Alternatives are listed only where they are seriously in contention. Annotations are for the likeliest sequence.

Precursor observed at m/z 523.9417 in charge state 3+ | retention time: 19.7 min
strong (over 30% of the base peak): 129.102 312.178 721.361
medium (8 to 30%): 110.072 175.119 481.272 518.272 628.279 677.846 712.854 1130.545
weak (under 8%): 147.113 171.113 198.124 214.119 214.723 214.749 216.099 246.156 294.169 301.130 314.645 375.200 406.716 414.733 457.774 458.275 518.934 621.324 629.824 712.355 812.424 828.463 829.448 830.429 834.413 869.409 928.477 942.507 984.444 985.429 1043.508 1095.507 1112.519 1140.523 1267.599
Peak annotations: 175.119 y1 +R, 312.178 y2 +H, 628.279 y5 +NSD, 314.645 y5++, 984.444 y8 +DQI, 677.846 y11++ +TLR, 721.361 y12++ +S, 829.448 b7, 629.824 b11++, 294.169 y2-H2O, 712.355 y12-H2O++, 712.854 y12-NH3++, 198.124 b2-H2O, 812.424 b7-NH3, 406.716 b7-NH3++, 458.275 internal STLR, 110.072 immonium H
Best hit: KSTLRDQINSDHR - 99%
Modifications: none | Calculated mass: 1568.8019 Da | Share of listed intensity explained: 62% | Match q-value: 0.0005 | Protein match: Splicing factor 3A subunit 3 (Sf3a3, Q9D554) | Location: 30-42 | Observed mass: 1568.803 Da | Order not fixed by the main ion series: T3-R5, D6-Q7, N9-D11

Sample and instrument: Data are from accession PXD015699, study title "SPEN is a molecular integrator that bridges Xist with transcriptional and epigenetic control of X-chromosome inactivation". The sample originates from Mus musculus. Sample details: material: nuclear extract; extract: GFP-trap immunoprecipitate. The proteins had been digested by trypsin. The mass spectrometer used was Q Exactive HF-X, with HCD as the fragmentation method.